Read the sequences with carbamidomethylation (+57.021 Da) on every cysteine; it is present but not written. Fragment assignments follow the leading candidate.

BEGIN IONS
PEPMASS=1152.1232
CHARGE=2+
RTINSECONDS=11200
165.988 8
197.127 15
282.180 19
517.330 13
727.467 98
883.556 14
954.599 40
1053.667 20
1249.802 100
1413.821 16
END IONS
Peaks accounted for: y5+ (517.33), y7+ (727.47), y9+ (883.56), y10+ (954.60), y11+ (1053.67), y13+ (1249.80), int. PV (197.13), int. PIA (282.18)
Interpretation: IFSEGNNEYPVVAGVPIASVLK
Est. probability: 90%
Modified residues: none; Theoretical neutral mass: 2302.2209 Da; Intensity explained: 93%; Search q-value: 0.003; Neutral mass: 2302.232 Da

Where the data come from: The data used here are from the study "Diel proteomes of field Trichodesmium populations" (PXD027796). Field populations of the nitrogen-fixing cyanobacterium Trichodesmium were sampled over a diel cycle in the subtropical Atlantic to follow day-night oscillations of the proteome. Colonies were collected in biological triplicate at several time points, and the study asks how photosynthesis and nitrogen fixation can occur together during the day. Conditions of this sample: organism: Trichodesmium; material: colonies of mixed morphology; setting: open ocean surface, subtropical Atlantic; extract: SDS protein extract, tryptic digest. Proteins were digested with trypsin. Analysis was carried out on Q Exactive HF.